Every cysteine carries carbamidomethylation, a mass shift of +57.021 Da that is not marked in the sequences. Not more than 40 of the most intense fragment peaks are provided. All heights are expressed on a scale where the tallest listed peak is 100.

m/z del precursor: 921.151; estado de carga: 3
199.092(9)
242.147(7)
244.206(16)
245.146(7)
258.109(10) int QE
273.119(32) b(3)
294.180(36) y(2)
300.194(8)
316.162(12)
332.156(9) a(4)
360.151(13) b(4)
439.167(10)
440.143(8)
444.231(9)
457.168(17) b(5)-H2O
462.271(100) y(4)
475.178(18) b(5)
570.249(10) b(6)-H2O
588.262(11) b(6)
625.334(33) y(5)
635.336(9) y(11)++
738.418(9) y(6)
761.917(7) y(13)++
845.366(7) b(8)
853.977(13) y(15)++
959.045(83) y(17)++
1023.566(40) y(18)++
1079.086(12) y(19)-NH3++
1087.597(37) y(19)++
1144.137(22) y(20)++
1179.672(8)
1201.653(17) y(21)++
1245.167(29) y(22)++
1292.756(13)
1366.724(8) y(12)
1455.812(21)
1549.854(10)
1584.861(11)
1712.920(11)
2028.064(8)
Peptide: SGQSDLQEPIALRPTSETIIYPAFK
Match probability: 99%
Mods: none
Monoisotopic mass: 2760.4334 Da
Cleavages seen: 14 of 24
Protein's organism: Entamoeba histolytica
Order not shown by the fragments: S1-Q3, P9-I10, A11-L12, T15-I19, P22-A23, F24-K25

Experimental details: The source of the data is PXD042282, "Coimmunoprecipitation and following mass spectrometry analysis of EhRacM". Source organism: Entamoeba histolytica HM-1:IMSS. The study asks which proteins bind the Rho small GTPase EhRacM, a negative regulator of macropinocytosis in Entamoeba histolytica. HA-tagged EhRacM and an empty HA vector (mock) were expressed in trophozoites, crosslinked, and immunoprecipitated with anti-HA. Three independent co-IP pairs were analysed by shotgun proteomics. The sample: strain: HM-1:IMSS; material: trophozoites; genotype: empty vector (pEhEx-HA mock); treatment: DSP crosslinking; medium: BIS medium; extract: anti-HA co-immunoprecipitation eluate. Proteins were subjected to digestion with trypsin. The peptides were measured on Orbitrap Fusion Lumos.